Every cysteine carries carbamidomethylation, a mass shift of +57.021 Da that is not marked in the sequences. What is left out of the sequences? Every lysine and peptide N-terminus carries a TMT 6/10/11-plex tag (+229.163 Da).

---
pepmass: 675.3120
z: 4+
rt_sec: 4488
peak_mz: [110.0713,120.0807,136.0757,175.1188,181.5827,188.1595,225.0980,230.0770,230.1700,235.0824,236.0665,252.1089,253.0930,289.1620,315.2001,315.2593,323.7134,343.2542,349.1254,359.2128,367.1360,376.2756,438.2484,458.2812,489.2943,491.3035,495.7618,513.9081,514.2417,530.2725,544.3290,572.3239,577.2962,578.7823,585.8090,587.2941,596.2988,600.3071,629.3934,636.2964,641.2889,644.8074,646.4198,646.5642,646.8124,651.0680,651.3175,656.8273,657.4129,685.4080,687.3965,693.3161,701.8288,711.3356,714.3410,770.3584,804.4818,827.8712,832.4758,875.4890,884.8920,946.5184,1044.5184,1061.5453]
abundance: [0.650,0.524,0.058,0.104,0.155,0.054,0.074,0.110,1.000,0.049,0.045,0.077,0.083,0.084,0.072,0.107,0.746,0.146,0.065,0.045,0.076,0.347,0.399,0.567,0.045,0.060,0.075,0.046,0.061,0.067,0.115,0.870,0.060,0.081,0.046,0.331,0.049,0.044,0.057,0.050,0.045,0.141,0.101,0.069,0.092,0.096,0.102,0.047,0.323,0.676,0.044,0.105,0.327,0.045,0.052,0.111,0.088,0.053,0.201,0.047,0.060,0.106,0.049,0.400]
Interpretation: IDNLFNDHNDNS[Phospho]DNDNRK, very strong
Modifications: phosphorylation on S12
Calculated monoisotopic mass: 2697.2186 Da
Intensity explained: 84%
Bonds covered: 13 of 17
Protein: Cell cycle associated protein, putative (PF3D7_1220300, Q8I5L0)
Order taken from the database: H8-N9, N11-S12, N14-D15, N16-R17
Ions assigned:
m/z 230.1700: intact tag
m/z 572.3239: b3
m/z 323.7134: y3^2
m/z 685.4080: b4
m/z 110.0713: immonium H
m/z 458.2812: b2
m/z 120.0807: immonium F
m/z 1061.5453: b7
m/z 438.2484: y5^2
m/z 376.2756: y1
m/z 587.2941: y8-H3PO4^2
m/z 701.8288: y10-H3PO4^2
m/z 657.4129: a4
m/z 832.4758: b5
m/z 343.2542: b1
m/z 644.8074: y9-H3PO4^2
m/z 544.3290: a3
m/z 770.3584: y11-H3PO4^2
m/z 230.0770: int DN
m/z 315.2593: a1
m/z 946.5184: b6
m/z 646.4198: y3
m/z 804.4818: a5
m/z 253.0930: int DH
m/z 252.1089: int HN
m/z 367.1360: int NDH
m/z 495.7618: y6^2
m/z 225.0980: int DH-CO
m/z 315.2001: y3-NH3^2
m/z 530.2725: y7-H3PO4^2
m/z 884.8920: y13-H3PO4^2
m/z 629.3934: y3-NH3
m/z 827.8712: y12-H3PO4^2
m/z 714.3410: b10^2
m/z 1044.5184: b7-NH3
m/z 875.4890: y5
m/z 656.8273: b9^2

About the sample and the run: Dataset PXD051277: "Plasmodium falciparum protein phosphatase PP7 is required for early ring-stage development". The sample derives from Plasmodium falciparum 3D7. Sample conditions: strain: 3D7 DiCre PP7-HA:loxP; material: schizonts (saponin-lysed parasite pellet); medium: RPMI 1640 with Albumax II in human erythrocytes; extract: SMOAC phosphopeptide enrichment, basic reversed-phase fractionation; tmt channels: vehicle (DMSO) vs rapamycin-induced PP7 disruption, 5 each; fraction: fraction 4. Protein cleavage by trypsin. MS instrument: Orbitrap Eclipse | fragmentation: HCD.